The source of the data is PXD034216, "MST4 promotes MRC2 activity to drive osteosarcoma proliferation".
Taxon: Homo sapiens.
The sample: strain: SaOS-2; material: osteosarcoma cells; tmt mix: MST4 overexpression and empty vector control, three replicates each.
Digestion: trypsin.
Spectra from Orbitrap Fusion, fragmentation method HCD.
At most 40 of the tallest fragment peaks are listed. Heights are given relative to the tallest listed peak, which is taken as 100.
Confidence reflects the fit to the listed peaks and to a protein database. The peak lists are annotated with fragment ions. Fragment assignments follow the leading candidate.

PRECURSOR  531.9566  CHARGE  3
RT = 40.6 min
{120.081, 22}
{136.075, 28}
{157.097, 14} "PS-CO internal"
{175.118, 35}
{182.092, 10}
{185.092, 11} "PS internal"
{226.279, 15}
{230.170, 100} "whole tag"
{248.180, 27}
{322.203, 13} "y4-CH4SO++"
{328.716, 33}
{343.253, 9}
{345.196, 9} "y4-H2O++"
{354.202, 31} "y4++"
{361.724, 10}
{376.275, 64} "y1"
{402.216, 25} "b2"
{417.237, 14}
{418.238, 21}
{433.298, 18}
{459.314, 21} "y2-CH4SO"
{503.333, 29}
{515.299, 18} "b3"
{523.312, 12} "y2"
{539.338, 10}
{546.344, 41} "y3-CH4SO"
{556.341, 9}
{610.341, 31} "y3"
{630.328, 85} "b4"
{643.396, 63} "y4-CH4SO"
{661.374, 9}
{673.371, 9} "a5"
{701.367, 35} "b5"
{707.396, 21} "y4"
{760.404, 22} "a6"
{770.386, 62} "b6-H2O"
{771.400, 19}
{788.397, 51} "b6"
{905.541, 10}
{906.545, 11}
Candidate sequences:
#1 [+229.1629]-GDLDASVPSM[+15.9949]K[+229.1629] | confident
PTMs: a TMT 6/10/11-plex tag on the N-terminus, oxidation on M10 and a TMT 6/10/11-plex tag on K11 | Chemical formula: C62[13C]8H118N14[15N]2O23S | Matched intensity: 69% | Backbone bonds with an ion: 9 of 10 | Taxon: Homo sapiens | Observed mass: 1592.848 Da